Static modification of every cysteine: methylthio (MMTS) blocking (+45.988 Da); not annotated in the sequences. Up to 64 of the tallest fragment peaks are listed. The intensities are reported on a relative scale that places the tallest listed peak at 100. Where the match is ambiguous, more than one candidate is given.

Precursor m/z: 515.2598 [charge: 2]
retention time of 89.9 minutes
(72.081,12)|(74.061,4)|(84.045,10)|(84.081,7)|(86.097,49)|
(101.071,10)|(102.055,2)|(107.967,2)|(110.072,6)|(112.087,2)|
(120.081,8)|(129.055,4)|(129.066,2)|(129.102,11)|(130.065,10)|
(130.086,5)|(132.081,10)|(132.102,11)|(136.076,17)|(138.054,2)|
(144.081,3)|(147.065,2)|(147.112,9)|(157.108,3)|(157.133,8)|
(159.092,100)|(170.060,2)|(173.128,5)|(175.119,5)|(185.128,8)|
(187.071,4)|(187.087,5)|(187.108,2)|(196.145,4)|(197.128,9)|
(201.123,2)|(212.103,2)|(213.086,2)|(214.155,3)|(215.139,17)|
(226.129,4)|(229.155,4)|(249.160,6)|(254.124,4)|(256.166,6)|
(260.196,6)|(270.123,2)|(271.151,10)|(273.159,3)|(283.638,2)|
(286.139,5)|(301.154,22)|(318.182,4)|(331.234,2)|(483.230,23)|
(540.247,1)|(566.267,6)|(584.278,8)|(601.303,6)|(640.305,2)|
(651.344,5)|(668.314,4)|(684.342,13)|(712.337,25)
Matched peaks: 132.102 y1; 318.182 y2; 271.151 b2; 483.230 b4; 584.278 b5; 712.337 b6; 254.124 b2-NH3; 566.267 b5-H2O; 283.638 b5-H2O^2; 684.342 a6; 212.103 int(NP); 213.086 int(PD); 74.061 imm T; 84.045 imm Q-NH3; 86.097 imm L/I; 101.071 imm Q; 112.087 imm R-NH3; 159.092 imm W
ID: RNPDTQWI (prob. 0.98)
Modified residues: none
Molecular formula: C45H68N14O14
Cleavages seen: 5 of 7
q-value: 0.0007
Protein: Large ribosomal subunit protein eL15 (RPL15, P61313)
Measured neutral mass: 1028.505 Da
Residues the ladder does not order: R1-N2, P3-D4

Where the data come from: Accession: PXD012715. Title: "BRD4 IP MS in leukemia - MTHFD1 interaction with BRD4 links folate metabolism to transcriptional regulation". Sample from Homo sapiens. Experimental condition: material: nuclear extract of leukemia cells; treatment: anti-BRD4 pull-down; extract: BRD4 immunopurification, on-bead digest. The proteins were cleaved with trypsin. Recorded with HCD fragmentation (instrument: Q Exactive).